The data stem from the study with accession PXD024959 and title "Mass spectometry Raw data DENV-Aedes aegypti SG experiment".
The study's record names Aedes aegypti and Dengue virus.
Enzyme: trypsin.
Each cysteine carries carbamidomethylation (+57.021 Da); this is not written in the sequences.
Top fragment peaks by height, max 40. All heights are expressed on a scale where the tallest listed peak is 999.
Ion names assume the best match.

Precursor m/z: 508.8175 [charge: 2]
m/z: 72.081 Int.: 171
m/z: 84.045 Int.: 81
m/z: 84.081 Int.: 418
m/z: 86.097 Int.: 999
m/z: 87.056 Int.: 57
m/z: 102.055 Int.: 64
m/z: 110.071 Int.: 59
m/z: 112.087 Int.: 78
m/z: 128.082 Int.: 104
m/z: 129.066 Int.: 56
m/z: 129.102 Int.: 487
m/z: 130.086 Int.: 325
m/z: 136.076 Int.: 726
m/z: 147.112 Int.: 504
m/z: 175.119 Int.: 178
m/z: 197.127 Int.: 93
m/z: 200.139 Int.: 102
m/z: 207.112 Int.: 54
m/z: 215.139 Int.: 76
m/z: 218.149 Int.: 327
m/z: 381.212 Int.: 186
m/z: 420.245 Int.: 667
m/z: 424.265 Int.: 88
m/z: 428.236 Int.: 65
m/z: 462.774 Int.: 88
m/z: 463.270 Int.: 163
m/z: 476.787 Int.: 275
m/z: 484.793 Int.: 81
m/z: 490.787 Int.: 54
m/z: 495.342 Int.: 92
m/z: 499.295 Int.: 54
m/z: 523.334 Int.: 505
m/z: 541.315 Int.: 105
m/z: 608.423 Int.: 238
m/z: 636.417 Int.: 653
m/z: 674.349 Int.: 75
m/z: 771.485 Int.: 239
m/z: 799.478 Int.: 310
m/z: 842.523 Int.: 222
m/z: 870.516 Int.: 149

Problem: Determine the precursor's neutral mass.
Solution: Computed: 1015.620 Da. Method: (m/z − 1.00728) × 2.

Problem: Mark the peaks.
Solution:
72.081 imm V
84.081 imm K-17
86.097 imm L/I
112.087 imm R-17
129.102 y1-18
130.086 y1-17
136.076 imm Y
147.112 y1
200.139 y2-18
218.149 y2
381.212 y3
424.265 b4
495.342 a5
523.334 b5
608.423 a6
636.417 b6
771.485 a7
799.478 b7
842.523 a8
870.516 b8

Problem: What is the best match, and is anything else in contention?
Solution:
1. RGPLVIYAK | 99%

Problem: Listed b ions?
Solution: b4, b5, b6, b7 and b8.